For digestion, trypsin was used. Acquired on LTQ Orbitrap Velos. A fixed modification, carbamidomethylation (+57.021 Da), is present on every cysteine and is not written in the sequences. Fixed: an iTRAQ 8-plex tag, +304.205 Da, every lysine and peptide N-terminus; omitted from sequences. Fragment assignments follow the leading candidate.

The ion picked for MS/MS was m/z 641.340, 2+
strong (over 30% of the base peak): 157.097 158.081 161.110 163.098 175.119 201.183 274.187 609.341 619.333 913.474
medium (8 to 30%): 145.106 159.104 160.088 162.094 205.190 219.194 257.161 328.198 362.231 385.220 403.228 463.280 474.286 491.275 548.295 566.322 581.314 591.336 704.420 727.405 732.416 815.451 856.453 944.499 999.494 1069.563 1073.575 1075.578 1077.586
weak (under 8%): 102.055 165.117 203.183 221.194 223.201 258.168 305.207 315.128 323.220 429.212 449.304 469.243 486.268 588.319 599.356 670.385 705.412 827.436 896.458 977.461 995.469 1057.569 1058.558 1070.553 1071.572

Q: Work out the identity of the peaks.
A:
175.119	y(1)
274.187	y(2)
403.228	y(3)
362.231	b(1)
491.275	b(2)
548.295	b(3)
619.333	b(4)
732.416	b(5)
257.161	y(2)-NH3
385.220	y(3)-H2O
486.268	y(4)-CH4SO
670.385	y(6)-CH4SO
727.405	y(7)-CH4SO
856.453	y(8)-CH4SO
815.451	b(6)-CH4SO
944.499	b(7)-CH4SO
463.280	a(2)
591.336	a(4)
704.420	a(5)
609.341	parent-CH4SO^2+
102.055	immonium E

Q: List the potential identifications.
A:
* GQ(deam)GAIM(ox)EVR (0.99)

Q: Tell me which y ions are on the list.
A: y1, y2 and y3.

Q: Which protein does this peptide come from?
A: J domain-containing protein (PHATRDRAFT_38015, B7G4P7), residues 154 to 162.

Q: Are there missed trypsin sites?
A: Missed sites: 0.